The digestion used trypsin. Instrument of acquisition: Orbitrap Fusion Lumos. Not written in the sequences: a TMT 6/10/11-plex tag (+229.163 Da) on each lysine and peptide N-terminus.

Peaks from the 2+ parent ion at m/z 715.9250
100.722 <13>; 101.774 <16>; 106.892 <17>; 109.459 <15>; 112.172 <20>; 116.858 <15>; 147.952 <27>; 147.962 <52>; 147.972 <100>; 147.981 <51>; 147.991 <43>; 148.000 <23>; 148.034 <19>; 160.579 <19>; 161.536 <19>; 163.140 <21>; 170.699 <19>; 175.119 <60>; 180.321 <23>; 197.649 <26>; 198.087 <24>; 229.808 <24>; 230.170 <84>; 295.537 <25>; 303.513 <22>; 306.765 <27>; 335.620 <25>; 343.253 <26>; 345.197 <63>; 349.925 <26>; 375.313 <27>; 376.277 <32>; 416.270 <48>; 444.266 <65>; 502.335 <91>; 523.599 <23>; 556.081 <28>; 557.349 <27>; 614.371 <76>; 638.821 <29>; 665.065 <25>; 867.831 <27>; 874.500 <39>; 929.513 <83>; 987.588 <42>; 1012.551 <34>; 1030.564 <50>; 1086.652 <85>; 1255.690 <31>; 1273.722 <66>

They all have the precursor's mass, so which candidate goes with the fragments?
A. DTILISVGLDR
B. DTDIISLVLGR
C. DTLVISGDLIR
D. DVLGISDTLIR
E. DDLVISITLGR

The answer is D. Counting the matched b and y ions gives 3 for A, 3 for B, 4 for C, 11 for D and 3 for E.

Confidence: high
Assigned peaks: {"y1": 175.119, "y4": 502.335, "y8": 874.500, "y9": 987.588, "y10": 1086.652, "b1": 345.197, "b2": 444.266, "b3": 557.349, "b4": 614.371, "b7": 929.513, "b8": 1030.564, "b8-H2O": 1012.551, "a2": 416.270, "whole tag": 230.170}